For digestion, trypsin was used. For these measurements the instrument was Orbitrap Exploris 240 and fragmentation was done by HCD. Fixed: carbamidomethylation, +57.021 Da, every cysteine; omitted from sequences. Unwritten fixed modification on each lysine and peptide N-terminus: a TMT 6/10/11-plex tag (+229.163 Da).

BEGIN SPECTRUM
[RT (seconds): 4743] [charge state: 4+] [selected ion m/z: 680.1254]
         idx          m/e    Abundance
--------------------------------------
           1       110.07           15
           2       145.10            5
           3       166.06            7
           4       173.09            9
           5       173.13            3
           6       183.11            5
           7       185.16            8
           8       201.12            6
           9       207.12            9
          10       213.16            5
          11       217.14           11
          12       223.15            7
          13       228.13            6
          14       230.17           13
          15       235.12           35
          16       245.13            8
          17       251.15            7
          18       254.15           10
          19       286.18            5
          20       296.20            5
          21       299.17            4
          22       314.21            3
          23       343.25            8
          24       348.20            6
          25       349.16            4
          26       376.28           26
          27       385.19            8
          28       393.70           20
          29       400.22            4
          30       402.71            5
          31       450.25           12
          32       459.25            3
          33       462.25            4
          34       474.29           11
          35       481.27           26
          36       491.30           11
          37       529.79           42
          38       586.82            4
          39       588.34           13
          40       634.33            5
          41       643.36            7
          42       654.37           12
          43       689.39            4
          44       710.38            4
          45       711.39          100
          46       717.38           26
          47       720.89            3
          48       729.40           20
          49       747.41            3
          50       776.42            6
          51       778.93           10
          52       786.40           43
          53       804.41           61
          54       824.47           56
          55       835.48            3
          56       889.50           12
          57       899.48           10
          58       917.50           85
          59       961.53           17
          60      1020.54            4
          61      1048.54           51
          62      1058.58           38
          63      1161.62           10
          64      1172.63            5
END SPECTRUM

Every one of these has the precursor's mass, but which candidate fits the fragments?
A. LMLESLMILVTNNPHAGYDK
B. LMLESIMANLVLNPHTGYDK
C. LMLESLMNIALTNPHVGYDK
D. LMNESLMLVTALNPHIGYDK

Pick D, LMNESLMLVTALNPHIGYDK. A count of matched b and y ions gives 6 for A, 6 for B, 8 for C and 23 for D.

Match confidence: 99%
Ion assignments:
110.07 Imm-H
145.10 internal TA-CO
173.09 internal TA
173.13 internal SL-CO
183.11 internal SL-H2O
185.16 internal LV-CO
201.12 internal SL
207.12 internal PH-CO
213.16 internal LV
217.14 internal LM-CO
223.15 internal HI-CO
228.13 internal LN
230.17 whole tag
235.12 internal PH
245.13 internal LM
251.15 internal HI
286.18 internal TAL
296.20 internal LVT-H2O
299.17 internal ALN
314.21 internal LVT
343.25 b1
348.20 internal PHI
349.16 internal NPH
376.28 y1
400.22 internal TALN
462.25 internal LNPH
474.29 b2
481.27 y6 2+
491.30 y2
529.79 y7 2+
586.82 y8 2+
588.34 b3
643.36 y9 2+
654.37 y3
689.39 a4
711.39 y4
717.38 b4
720.89 y11-NH3 2+
729.40 y11 2+
776.42 a5
778.93 y12 2+
786.40 b5-H2O
804.41 b5
824.47 y5
835.48 y13 2+
889.50 a6
899.48 b6-H2O
917.50 b6
961.53 y6
1020.54 a7
1048.54 b7
1058.58 y7
1161.62 b8
1172.63 y8